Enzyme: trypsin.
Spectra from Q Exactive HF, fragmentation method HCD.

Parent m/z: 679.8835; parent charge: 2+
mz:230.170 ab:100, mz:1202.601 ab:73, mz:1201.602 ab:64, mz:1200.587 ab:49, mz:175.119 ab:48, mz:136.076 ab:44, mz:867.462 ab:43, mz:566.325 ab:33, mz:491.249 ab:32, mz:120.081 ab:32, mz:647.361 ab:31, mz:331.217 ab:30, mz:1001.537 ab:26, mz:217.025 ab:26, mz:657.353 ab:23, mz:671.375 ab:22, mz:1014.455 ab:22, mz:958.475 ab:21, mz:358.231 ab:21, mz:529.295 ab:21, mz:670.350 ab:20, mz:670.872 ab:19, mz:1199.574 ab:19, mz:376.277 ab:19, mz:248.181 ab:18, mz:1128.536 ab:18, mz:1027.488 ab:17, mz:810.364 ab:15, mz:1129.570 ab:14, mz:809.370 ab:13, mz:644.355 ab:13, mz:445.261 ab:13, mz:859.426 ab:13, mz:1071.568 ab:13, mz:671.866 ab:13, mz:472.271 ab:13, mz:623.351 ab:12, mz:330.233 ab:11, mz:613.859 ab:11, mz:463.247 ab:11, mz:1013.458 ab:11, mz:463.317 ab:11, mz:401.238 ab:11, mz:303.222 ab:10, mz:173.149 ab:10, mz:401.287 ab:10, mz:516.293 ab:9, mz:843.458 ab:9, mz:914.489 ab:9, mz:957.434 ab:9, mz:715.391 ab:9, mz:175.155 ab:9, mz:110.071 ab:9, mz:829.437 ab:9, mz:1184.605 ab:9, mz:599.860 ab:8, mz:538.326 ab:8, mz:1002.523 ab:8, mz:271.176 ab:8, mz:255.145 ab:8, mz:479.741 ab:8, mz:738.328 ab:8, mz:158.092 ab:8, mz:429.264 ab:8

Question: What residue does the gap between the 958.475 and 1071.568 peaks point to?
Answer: A residue mass of 113.084, that of leucine or isoleucine (L/I), matches the observed gap of 113.093.

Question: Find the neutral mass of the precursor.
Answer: It comes to 1357.752 Da, via (m/z − 1.00728) × 2.

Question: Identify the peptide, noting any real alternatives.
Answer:
1. (tmt)-QSAGAANELLR	near certain

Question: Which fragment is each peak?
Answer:
* 158.092 = y1-NH3
* 175.119 = y1
* 230.170 = whole tag
* 271.176 = y2-NH3
* 330.233 = a1
* 358.231 = b1
* 401.287 = y3
* 445.261 = b2
* 516.293 = b3
* 644.355 = b5
* 670.872 = parent-H2O++
* 671.375 = parent-NH3++
* 715.391 = b6
* 829.437 = b7
* 843.458 = y8
* 914.489 = y9
* 958.475 = b8
* 1001.537 = y10
* 1071.568 = b9